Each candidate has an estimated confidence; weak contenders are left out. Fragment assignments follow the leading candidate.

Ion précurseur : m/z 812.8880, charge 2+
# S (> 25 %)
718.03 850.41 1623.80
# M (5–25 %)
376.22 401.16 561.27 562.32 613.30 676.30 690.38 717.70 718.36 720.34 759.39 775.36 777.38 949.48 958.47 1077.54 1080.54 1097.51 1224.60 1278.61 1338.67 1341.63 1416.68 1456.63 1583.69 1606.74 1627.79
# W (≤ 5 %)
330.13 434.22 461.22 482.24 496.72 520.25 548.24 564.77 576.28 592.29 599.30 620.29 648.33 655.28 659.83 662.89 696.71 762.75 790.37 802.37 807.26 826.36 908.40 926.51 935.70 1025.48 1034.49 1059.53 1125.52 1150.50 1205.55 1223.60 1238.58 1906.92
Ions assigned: 376.22 = y(3) +TQK; 562.32 = y(5) +SV; 690.38 = y(6) +Q; 850.41 = y(7) +C[+57.0215]; 949.48 = y(8) +V; 1077.54 = y(9) +Q; 1224.60 = y(10) +F; 648.33 = y(11)²⁺ +A; 330.13 = b(3) +DVD; 401.16 = b(4) +A; 548.24 = b(5) +F; 676.30 = b(6) +Q; 775.36 = b(7) +V; 1150.50 = b(10) +C[+57.0215]QS; 1059.53 = y(9)-H2O; 1278.61 = y(11)-NH3
Possible sequences:
1) DVDAFQVC[+57.0215]QSVTQK: very high
Molecular formula: C68H109N19O25S
Theoretical neutral mass: 1623.7563 Da
Mass error: +3.2 ppm
Matched intensity: 26%
Backbone bonds with an ion: 9 of 13
Observed mass: 1623.761 Da
Residues whose order the peaks leave open: D1-D3, T12-K14

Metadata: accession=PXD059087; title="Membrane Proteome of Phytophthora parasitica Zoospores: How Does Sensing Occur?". Sample from Phytophthora nicotianae. Sample conditions: material: zoospore flagella membrane fraction; time: zoospore stage; medium: V8 liquid medium, then 2% water agar for 7 days, zoospores released in water; extract: membrane-enriched (Mem-PER), SDS-PAGE gel band in-gel tryptic digest. Digested with trypsin. Data acquired on timsTOF Pro.